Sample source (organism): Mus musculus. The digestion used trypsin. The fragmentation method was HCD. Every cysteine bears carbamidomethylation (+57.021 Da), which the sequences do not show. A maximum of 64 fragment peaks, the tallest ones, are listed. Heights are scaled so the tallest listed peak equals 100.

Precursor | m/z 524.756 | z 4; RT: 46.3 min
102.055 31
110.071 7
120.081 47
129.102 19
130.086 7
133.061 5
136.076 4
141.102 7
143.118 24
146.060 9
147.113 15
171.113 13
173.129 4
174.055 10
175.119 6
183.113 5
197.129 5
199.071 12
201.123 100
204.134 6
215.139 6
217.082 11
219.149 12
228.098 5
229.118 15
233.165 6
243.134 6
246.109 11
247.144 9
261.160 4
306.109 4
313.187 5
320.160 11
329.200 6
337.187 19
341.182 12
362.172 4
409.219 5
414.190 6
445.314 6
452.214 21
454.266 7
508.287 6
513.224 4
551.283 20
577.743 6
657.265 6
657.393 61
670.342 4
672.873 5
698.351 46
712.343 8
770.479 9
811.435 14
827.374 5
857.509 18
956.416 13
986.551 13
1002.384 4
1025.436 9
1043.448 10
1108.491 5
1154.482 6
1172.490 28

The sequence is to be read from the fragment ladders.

Neutral precursor mass: 2094.995 Da, from m/z 524.756 at charge 4+.

y ions in order from the C-terminus, measured from water plus a proton (19.018):
y1 147.113: +128.095 = K
y2 337.187: +190.074 = W(+3.99)
y3 452.214: +115.027 = D
y4 551.283: +99.069 = V
y5 698.351: +147.068 = F
y6 811.435: +113.084 = L/I
Delta (MH+ - last y): 1284.57 = a gap that this step does not resolve

b series, N-terminal residue first, counted from a proton (1.007):
b2 171.113: +170.106 = a mass that would fit A + V, or G + L/I
b4 409.219: +238.106 = a mass that would fit H + T
b5 508.287: +99.068 = V
b7 712.343: +204.056 = a mass that would fit G + M(+15.99)
b8 827.374: +115.031 = D
b9 956.416: +129.042 = E
b10 1043.448: +87.032 = S
b11 1172.490: +129.042 = E

b 1172.490 plus y 811.435 differs from the neutral mass plus two protons by 113.08 = L/I

That gives <170.106><238.106>V<204.056>DESELLFVDW[Trp->Kynurenin]K; these steps do not settle the rest. Read L as L or I.

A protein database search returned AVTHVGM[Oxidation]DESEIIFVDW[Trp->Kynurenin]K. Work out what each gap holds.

170.106 = AV (calculated 170.106)
238.106 = TH (calculated 238.107)
204.056 = GM[Oxidation] (calculated 204.057)
Calculated mass 2094.993 Da; observed 2094.995 Da.

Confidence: fairly confident
Fragment matches: 147.113 -> y1 +K; 337.187 -> y2 +W[Trp->Kynurenin]; 452.214 -> y3 +D; 551.283 -> y4 +V; 698.351 -> y5 +F; 811.435 -> y6 +I; 171.113 -> b2 +AV; 409.219 -> b4 +TH; 508.287 -> b5 +V; 712.343 -> b7 +GM[Oxidation]; 827.374 -> b8 +D; 414.190 -> b8++; 956.416 -> b9 +E; 1043.448 -> b10 +S; 1172.490 -> b11 +E; 129.102 -> y1-H2O; 130.086 -> y1-NH3; 320.160 -> y2-NH3; 1025.436 -> b10-H2O; 513.224 -> b10-H2O++; 1108.491 -> b11-CH4SO; 1154.482 -> b11-H2O; 577.743 -> b11-H2O++; 143.118 -> a2; 173.129 -> internal VT-CO; 183.113 -> internal VT-H2O; 199.071 -> internal ES-H2O; 201.123 -> internal VT; 215.139 -> internal EI-CO; 217.082 -> internal ES; 219.149 -> internal FV-CO; 233.165 -> internal IF-CO; 243.134 -> internal EI; 247.144 -> internal FV; 261.160 -> internal IF; 306.109 -> internal DW[Trp->Kynurenin]; 362.172 -> internal FVD; 102.055 -> immonium E; 110.071 -> immonium H; 120.081 -> immonium F